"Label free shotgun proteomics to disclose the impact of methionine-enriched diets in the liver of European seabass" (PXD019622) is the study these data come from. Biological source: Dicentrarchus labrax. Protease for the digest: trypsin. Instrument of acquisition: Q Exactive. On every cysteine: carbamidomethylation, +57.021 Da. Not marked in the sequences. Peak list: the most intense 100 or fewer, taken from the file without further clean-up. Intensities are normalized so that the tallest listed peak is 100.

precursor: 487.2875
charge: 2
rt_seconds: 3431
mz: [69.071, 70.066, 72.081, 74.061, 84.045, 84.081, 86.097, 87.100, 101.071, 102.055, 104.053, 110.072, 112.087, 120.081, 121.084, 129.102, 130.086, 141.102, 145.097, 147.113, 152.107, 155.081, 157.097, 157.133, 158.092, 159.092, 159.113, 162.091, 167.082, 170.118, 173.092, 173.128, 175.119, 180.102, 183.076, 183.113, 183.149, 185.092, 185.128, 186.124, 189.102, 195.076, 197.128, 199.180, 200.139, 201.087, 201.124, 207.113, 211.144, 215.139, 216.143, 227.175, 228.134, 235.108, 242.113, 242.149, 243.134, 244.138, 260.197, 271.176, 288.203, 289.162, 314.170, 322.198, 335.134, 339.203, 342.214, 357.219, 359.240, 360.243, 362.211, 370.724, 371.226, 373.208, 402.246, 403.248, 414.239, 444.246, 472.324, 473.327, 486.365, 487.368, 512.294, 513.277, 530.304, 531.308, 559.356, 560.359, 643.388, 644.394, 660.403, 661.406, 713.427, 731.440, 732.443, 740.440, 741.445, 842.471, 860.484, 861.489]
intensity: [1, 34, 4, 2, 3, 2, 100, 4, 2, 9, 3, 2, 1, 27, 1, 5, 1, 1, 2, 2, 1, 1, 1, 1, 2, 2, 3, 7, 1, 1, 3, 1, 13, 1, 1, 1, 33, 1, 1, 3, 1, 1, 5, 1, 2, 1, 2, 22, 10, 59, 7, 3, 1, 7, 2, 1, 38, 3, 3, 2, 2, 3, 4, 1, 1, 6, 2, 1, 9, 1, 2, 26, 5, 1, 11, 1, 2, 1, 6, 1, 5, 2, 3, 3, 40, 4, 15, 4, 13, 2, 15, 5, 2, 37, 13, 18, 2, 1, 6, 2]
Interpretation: LEATSLALR, high, 99%
Modifications: none; Theoretical neutral mass: 972.5604 Da; Mass error: +0.1 ppm; Intensity explained: 52%; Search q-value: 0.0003; Order not shown by the fragments: none
Peak assignments:
- 74.061: Imm-T
- 84.045: Imm-E-H2O
- 86.097: Imm-L/I
- 87.100: Imm-L/I+i
- 102.055: Imm-E
- 112.087: Imm-R-NH3
- 145.097: int. AT-CO
- 155.081: int. AT-H2O
- 157.133: int. LA-CO
- 158.092: y1-NH3
- 173.092: int. AT
- 173.128: int. SL-CO
- 175.119: y1
- 183.076: int. EA-H2O
- 183.113: int. SL-H2O
- 185.128: int. LA
- 201.087: int. EA
- 201.124: int. SL
- 215.139: a2
- 216.143: a2+i
- 243.134: b2
- 244.138: b2+i
- 271.176: y2-NH3
- 288.203: y2
- 314.170: b3
- 342.214: y3-NH3
- 357.219: y7-H2O(2+)
- 359.240: y3
- 360.243: y3+i
- 373.208: int. ATSL
- 472.324: y4
- 473.327: y4+i
- 559.356: y5
- 560.359: y5+i
- 660.403: y6
- 661.406: y6+i
- 713.427: y7-H2O
- 731.440: y7
- 732.443: y7+i
- 842.471: y8-H2O
- 860.484: y8
- 861.489: y8+i
Likely co-fragmented peptide: FSPIQINR (2+), giving b2 235.108, y2 289.162, y3 402.246, y4 530.304, y5 643.388, y6 740.440